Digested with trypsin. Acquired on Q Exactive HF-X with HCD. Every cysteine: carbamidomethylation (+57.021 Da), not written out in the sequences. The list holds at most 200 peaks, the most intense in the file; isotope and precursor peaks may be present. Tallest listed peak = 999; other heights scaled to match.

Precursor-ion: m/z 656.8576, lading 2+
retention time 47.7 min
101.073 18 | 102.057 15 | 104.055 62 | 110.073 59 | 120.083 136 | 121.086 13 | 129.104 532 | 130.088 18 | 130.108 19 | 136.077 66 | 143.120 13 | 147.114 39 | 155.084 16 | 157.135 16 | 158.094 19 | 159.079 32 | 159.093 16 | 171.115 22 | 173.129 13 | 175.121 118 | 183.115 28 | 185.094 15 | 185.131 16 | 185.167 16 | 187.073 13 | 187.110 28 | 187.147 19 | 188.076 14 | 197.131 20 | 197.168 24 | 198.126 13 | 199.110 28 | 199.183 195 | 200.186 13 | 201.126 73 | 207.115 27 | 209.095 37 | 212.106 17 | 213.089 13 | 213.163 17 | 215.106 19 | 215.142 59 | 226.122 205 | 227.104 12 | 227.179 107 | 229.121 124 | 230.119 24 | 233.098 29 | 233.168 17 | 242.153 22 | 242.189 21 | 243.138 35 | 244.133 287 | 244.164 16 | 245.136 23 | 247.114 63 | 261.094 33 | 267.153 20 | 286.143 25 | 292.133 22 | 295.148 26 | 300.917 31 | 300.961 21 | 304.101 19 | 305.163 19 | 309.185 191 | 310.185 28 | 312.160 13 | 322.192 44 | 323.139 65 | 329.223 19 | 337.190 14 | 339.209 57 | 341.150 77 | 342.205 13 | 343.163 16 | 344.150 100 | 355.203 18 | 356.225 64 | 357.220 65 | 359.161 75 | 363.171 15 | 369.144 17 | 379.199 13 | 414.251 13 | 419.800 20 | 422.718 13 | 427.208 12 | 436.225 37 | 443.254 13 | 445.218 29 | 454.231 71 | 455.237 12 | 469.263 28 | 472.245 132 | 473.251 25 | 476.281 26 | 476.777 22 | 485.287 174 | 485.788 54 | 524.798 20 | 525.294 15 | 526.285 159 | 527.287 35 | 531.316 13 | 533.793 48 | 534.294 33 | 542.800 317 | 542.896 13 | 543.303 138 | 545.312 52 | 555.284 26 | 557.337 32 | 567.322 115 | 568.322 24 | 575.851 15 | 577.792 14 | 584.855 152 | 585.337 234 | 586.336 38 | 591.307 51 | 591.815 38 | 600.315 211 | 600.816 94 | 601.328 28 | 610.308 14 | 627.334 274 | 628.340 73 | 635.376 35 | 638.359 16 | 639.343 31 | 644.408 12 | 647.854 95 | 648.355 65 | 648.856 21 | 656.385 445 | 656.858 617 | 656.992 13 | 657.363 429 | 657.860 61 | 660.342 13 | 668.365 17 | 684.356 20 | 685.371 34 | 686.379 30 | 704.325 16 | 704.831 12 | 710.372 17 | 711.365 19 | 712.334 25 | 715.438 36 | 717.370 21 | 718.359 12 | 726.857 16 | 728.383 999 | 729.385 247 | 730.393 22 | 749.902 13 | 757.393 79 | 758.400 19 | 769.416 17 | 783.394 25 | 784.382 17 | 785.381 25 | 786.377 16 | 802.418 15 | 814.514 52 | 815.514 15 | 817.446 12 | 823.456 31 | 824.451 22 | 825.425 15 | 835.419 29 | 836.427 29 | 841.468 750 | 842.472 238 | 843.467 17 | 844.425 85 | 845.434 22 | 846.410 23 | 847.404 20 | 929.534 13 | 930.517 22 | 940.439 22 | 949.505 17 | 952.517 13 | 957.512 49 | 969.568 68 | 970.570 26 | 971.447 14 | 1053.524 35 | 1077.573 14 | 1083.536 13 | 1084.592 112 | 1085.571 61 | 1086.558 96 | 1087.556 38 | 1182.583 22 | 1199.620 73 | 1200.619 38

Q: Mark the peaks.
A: 175.121 = y1, 322.192 = y2, 469.263 = y3, 526.285 = y4, 627.334 = y5, 728.383 = y6, 841.468 = y7, 969.568 = y8, 485.287 = y8²⁺, 1084.592 = y9, 542.800 = y9²⁺, 1199.620 = y10, 600.315 = y10²⁺, 229.121 = b2, 344.150 = b3, 472.245 = b4, 585.337 = b5, 158.094 = y1-NH3, 305.163 = y2-NH3, 610.308 = y5-NH3, 710.372 = y6-H2O, 823.456 = y7-H2O, 476.281 = y8-H2O²⁺, 476.777 = y8-NH3²⁺, 533.793 = y9-H2O²⁺, 591.307 = y10-H2O²⁺, 454.231 = b4-H2O, 567.322 = b5-H2O, 668.365 = b6-H2O, 769.416 = b7-H2O, 201.126 = a2, 557.337 = a5, 647.854 = precursor-H2O²⁺, 656.858 = precursor²⁺, 159.079 = internal-TG, 187.147 = internal-LT-CO, 197.131 = internal-LT-H2O, 215.142 = internal-LT, 242.189 = internal-KL, 244.133 = internal-DK, 267.153 = internal-FF-CO, 295.148 = internal-FF, 357.220 = internal-DKL, 359.161 = internal-DDK, 120.083 = immonium F, 121.086 = immonium F+i, 245.136 = internal-DK+i, 455.237 = b4-H2O+i, 473.251 = b4+i, 485.788 = y8²⁺+i, 527.287 = y4+i, 534.294 = y9-H2O²⁺+i, 543.303 = y9²⁺+i, 568.322 = b5-H2O+i, 586.336 = b5+i, 600.816 = y10²⁺+i, 628.340 = y5+i, 648.355 = precursor-H2O²⁺+i, 648.856 = precursor-H2O²⁺+2i, 657.363 = precursor²⁺+i, 657.860 = precursor²⁺+2i, 729.385 = y6+i, 730.393 = y6+2i, 842.472 = y7+i, 970.570 = y8+i, 1200.619 = y10+i

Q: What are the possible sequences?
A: IDDKLTTGFFR
Estimated confidence: near certain

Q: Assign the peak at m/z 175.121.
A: At m/z 175.121 the ion is y1, which denotes the last residue (R), charge 1+.

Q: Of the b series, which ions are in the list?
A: b2, b3, b4 and b5.